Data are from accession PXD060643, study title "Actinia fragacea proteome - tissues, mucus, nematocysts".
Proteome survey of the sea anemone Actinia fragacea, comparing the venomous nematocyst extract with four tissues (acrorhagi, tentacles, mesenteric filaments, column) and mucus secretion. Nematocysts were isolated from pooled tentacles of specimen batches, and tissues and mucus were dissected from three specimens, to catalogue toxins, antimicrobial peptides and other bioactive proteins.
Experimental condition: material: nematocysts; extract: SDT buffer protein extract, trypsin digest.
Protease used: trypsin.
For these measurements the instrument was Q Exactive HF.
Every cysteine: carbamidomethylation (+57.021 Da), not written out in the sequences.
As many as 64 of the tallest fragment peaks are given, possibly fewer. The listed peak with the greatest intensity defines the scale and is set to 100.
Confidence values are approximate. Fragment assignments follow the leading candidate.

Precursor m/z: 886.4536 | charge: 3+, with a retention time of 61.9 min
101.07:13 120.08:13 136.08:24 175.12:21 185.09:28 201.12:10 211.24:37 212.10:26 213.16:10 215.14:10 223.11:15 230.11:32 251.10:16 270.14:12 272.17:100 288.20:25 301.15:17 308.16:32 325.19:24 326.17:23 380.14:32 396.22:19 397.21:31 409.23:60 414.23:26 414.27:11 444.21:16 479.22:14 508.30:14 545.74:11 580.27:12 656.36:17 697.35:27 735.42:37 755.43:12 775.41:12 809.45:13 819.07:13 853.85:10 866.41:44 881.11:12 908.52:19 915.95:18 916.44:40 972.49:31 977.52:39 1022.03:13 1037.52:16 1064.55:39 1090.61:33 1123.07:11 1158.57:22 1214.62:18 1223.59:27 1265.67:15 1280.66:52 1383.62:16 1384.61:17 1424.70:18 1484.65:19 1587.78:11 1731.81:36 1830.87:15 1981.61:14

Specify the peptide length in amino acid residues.
The peptide is 25 residues long.

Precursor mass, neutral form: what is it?
Neutral mass = 3 × (m/z − 1.00728) = 2656.339 Da.

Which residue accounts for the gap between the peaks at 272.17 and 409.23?
A difference of 137.06 is observed; it matches histidine (H), residue mass 137.06.

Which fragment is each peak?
{"y1": 175.12, "y2": 272.17, "y3": 409.23, "y4": 508.30, "y7": 735.42, "y9": 977.52, "y10": 1064.55, "y13": 1424.70, "y14": 1587.78, "y16": 1731.81, "y16 2+": 866.41, "y17": 1830.87, "y17 2+": 915.95, "y18 2+": 972.49, "y19 2+": 1022.03, "y23 2+": 1214.62, "b2": 230.11, "b4": 414.23, "b2-H2O": 212.10, "b3-H2O": 325.19, "b3-NH3": 326.17, "b4-H2O": 396.22, "b4-NH3": 397.21, "b7-NH3": 697.35, "b8-H2O": 809.45, "b9-H2O": 908.52, "a1": 101.07, "int(SL)": 201.12, "int(VL)": 213.16, "int(TL)": 215.14, "int(SY-CO)": 223.11, "int(SY)": 251.10, "int(SNV)": 301.15, "imm(Y)": 136.08}

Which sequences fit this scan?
{"QTLASNVLVGSYCSLSNQGGLVHPR": "almost certain, 98%"}